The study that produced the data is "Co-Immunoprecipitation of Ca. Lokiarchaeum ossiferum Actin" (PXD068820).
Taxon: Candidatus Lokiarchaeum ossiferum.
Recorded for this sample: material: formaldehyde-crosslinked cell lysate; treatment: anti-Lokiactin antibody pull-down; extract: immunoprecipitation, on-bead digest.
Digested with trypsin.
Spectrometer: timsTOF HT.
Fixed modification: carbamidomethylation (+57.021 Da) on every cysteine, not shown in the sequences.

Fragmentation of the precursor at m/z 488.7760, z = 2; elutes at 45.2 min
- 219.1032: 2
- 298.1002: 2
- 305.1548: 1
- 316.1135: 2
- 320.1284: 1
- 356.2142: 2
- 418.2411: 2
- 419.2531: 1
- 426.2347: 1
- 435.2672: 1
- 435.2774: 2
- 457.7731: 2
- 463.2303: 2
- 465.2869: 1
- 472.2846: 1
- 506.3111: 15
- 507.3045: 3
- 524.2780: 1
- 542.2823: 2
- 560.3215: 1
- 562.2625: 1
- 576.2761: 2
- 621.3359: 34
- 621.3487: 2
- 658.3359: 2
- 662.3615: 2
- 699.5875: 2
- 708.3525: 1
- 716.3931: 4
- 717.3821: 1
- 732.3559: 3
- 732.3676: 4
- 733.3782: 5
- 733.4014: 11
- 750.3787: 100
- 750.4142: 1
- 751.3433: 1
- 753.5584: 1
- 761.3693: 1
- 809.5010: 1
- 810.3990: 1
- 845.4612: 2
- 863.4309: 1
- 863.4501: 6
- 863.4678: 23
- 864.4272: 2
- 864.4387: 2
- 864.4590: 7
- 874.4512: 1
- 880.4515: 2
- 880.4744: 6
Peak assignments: 435.2672 y3 | 506.3111 y4 | 621.3359 y5 | 750.3787 y6 | 863.4678 y7 | 356.2142 b3 | 542.2823 b5 | 305.1548 y2-NH3 | 418.2411 y3-NH3 | 732.3676 y6-H2O | 845.4612 y7-H2O | 524.2780 b5-H2O | 316.1135 internal-EDA
Putative IDs:
1. LIEDALFR: 99%
Mods: none
Theoretical neutral mass: 975.5389 Da
Error: -1.5 ppm
Share of listed intensity explained: 68%
Bond coverage: 5 of 7
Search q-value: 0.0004
Protein: HEAT repeat domain-containing protein (NEF87_004405, A0ABY6HX82)
Position in protein: 264-271
Protein's organism: Candidatus Lokiarchaeum
Residues the ladder does not order: L6-R8